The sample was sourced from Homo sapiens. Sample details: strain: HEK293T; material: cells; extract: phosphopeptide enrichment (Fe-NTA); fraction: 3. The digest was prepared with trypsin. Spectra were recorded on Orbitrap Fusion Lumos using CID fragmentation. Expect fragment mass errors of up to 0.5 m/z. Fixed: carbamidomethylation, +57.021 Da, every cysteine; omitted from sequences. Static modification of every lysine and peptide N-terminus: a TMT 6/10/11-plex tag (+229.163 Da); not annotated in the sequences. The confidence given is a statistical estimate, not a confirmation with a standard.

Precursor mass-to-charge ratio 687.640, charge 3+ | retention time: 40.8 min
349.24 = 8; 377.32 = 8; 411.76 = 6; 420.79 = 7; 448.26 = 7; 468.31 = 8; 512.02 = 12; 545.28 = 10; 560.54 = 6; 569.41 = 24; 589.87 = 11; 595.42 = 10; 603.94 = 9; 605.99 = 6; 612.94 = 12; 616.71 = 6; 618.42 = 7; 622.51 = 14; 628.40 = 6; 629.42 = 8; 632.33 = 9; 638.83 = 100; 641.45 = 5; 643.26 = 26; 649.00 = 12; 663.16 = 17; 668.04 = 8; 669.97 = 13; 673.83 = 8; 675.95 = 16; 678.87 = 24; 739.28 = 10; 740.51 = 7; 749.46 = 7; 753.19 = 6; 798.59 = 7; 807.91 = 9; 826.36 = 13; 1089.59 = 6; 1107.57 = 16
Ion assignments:
349.24: y3
595.42: y5
739.28: y7
826.36: y8
377.32: b5^2
618.42: b9^2
605.99: y12-98^2
749.46: y15-98^2
411.76: b6-98^2
468.31: b7-98^2
512.02: b8-98^2
569.41: b9-98^2
612.94: b10-98^2
641.45: b11-98^2
Putative peptide: VHGDDS(+79.97)LSDSGSFVSSR (prob. 0.80); alternatively VHGDDSLS(+79.97)DSGSFVSSR (prob. 0.20)
Taxon: Homo sapiens; Observed mass: 2059.898 Da